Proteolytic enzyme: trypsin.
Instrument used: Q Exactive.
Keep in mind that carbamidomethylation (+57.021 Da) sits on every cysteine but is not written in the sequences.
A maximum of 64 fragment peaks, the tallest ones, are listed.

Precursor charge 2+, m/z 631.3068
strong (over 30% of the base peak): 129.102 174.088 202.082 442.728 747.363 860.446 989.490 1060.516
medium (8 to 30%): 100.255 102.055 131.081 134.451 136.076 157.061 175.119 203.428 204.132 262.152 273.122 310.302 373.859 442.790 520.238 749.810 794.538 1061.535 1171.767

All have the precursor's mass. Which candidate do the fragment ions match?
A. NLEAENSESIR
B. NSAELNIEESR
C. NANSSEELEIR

B, peptide NSAELNIEESR.

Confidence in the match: 99%
Peak identities: 102.055 (imm E), 174.088 (a2), 175.119 (y1), 202.082 (b2), 262.152 (y2), 273.122 (b3), 520.238 (y4), 747.363 (y6), 860.446 (y7), 989.490 (y8)